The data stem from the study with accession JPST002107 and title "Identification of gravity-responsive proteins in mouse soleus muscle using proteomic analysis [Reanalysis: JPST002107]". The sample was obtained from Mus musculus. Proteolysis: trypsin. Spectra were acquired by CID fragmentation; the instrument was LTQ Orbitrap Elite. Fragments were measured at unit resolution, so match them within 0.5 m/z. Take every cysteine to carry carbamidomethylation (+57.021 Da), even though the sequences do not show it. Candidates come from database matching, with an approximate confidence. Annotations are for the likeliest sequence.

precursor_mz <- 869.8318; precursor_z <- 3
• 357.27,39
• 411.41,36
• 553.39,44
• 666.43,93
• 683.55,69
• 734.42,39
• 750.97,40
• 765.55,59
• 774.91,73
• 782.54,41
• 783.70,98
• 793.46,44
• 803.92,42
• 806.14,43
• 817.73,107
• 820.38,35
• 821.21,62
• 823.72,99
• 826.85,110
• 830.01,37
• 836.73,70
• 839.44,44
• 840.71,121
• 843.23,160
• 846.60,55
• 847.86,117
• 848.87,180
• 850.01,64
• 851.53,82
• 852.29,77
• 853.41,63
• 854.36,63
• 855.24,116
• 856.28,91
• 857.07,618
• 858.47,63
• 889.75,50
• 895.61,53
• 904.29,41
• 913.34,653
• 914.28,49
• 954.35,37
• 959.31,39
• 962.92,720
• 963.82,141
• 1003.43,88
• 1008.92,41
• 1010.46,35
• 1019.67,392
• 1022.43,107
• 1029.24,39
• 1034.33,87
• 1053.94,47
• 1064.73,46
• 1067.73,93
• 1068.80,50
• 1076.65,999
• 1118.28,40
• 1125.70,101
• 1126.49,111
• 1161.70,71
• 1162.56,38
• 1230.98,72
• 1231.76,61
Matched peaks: y14++ = 857.07, y15++ = 913.34, y16++ = 962.92, y17++ = 1019.67, y18++ = 1076.65, y19++ = 1126.49, y20++ = 1161.70, b4 = 357.27, b7 = 683.55, b8 = 782.54, b9 = 895.61, y18-H2O++ = 1067.73, b7-NH3 = 666.43
Top candidate: VGEAVNLVIPFQ[+0.9840]GKPRPELTWKK
Match probability: 0.60